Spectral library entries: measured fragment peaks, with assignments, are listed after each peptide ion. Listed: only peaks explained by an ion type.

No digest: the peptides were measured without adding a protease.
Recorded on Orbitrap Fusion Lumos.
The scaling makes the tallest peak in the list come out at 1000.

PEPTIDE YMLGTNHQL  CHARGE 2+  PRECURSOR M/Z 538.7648
110.071 [42](imm. H) 136.075 [477](imm. Y) 243.133 [37](y2-NH3) 267.115 [985](a2) 295.110 [357](b2) 397.218 [137](y3) 410.176 [58](GTNH internal) 511.260 [42](y4)
612.308 [58](y5) 651.319 [237](y6-H2O) 652.306 [110](y6-NH3) 669.329 [619](y6) 764.402 [58](y7-H2O) 765.389 [177](y7-NH3) 782.414 [1000](y7) 913.454 [241](y8)
Confidence: 99%

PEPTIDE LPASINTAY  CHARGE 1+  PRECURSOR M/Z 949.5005
141.102 [59](PA-CO internal) 169.097 [190](PA internal) 183.149 [186](a2) 198.087 [72](NT-H2O internal) 201.123 [73](SI internal) 211.144 [247](b2) 216.097 [223](NT internal) 228.133 [90](IN internal)
238.118 [385](PAS-H2O internal) 256.128 [503](PAS internal) 269.124 [81](NTA-H2O internal) 282.180 [250](b3) 287.134 [78](NTA internal) 311.170 [74](INT-H2O internal) 315.165 [85](SIN internal) 329.181 [70](INT internal)
341.217 [372](a4) 351.201 [1000](b4-H2O) 369.212 [747](b4) 454.301 [396](a5) 464.285 [244](b5-H2O) 482.296 [122](b5) 483.255 [245](PASIN internal) 568.344 [62](a6)
584.302 [89](PASINT internal) 596.339 [177](b6) 679.375 [104](b7-H2O) 697.386 [76](b7) 836.412 [89](y8)
Confidence: 99%

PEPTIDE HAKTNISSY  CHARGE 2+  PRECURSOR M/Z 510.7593
110.071 [217](imm. H) 136.075 [143](imm. Y) 175.071 [99](SS internal) 182.081 [396](y1) 209.103 [180](b2) 269.112 [414](y2) 356.143 [68](y3) 552.287 [169](b5)
637.376 [759](a6) 648.350 [216](b6-NH3) 665.372 [469](b6) 724.406 [762](a7) 734.391 [126](b7-H2O) 752.403 [526](b7) 811.437 [275](a8) 812.412 [105](y7)
821.421 [260](b8-H2O) 839.434 [366](b8) 883.449 [214](y8) 1020.507 [1000](precursor)
Confidence: 99%

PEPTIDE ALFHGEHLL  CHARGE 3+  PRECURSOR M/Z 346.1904
110.071 [735](imm. H) 120.080 [421](imm. F) 132.102 [80](y1) 157.133 [588](a2) 245.185 [148](y2) 306.118 [273](HGE-H2O internal) 324.129 [872](HGE internal) 382.243 [158](y3)
398.218 [106](LFH internal) 437.212 [219](GEHL internal) 461.187 [1000](HGEH internal) 471.198 [203](FHGE internal) 568.307 [221](y5) 705.366 [696](y6) 852.435 [144](y7)
Confidence: 98%